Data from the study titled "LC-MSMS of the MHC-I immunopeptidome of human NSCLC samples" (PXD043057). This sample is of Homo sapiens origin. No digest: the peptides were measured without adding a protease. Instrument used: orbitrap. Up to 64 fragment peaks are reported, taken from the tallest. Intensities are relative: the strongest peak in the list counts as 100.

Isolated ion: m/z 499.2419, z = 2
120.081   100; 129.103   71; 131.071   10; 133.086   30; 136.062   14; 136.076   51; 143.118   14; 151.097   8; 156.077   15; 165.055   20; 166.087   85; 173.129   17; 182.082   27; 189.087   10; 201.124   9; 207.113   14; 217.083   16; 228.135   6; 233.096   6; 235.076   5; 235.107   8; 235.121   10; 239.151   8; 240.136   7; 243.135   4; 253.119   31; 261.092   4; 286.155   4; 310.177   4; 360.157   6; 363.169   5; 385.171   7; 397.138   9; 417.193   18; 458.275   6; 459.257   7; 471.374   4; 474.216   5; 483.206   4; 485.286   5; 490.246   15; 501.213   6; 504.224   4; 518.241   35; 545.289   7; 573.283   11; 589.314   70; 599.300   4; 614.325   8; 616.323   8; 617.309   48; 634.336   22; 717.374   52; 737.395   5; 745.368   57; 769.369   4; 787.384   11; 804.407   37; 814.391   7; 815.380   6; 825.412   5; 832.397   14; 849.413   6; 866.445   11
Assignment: MERTVQSF
Confidence in the match: very strong, 99%
Elemental formula: C42H68N12O14S
Monoisotopic mass: 996.4699 Da
Precursor mass error: -0.6 ppm
Protein: Sterol-4-alpha-carboxylate 3-dehydrogenase, decarboxylating (NSDHL, Q15738)
Measured neutral mass: 996.469 Da
Matched peaks: immonium F 120.08, y1 166.09, internal-TV-CO 173.13, internal-TV 201.12, internal-VQ 228.14, a2 233.10, y2-H2O 235.11, y2 253.12, b2 261.09, y3-H2O 363.17, b3 417.19, internal-RTVQ 485.29, a4 490.25, b4-NH3 501.21, b4 518.24, a5 589.31, b5-H2O 599.30, b5 617.31, a6 717.37, y6 737.40, b6 745.37, a7 804.41, b7-H2O 814.39, b7-NH3 815.38, b7 832.40, y7-NH3 849.41, y7 866.45